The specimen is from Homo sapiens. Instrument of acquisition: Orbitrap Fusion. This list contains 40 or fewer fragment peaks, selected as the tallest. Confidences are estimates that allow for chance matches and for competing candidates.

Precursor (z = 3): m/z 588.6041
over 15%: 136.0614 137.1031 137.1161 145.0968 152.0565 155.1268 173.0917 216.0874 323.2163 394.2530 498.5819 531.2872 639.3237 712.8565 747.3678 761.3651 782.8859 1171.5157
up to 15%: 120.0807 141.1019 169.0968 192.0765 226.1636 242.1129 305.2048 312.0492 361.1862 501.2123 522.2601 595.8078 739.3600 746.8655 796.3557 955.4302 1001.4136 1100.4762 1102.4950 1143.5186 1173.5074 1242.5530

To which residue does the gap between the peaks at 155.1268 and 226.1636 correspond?
Gap: 71.0368 | Match: alanine (A) | Residue mass: 71.0371

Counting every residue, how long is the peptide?
The peptide has 16 residues.

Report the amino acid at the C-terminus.
Lysine, symbol K.

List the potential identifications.
- TAS(ph)FSESR(+10)ADEVAPAK(+8) (0.98)

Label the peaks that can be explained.
120.0807 is imm(F), 137.1161 is y(1)-H2O+, 141.1019 is int. AP-CO, 145.0968 is a(2)+, 155.1268 is y(1)+, 169.0968 is int. AP, 173.0917 is b(2)+, 226.1636 is y(2)+, 242.1129 is b(3)-H3PO4+, 305.2048 is y(3)-H2O+, 323.2163 is y(3)+, 394.2530 is y(4)+, 531.2872 is y(10)++, 595.8078 is y(11)++, 639.3237 is y(12)++, 712.8565 is y(13)++, 747.3678 is y(14)-H3PO4++, 782.8859 is y(15)-H3PO4++, 796.3557 is y(14)++, 1173.5074 is b(11)-H3PO4+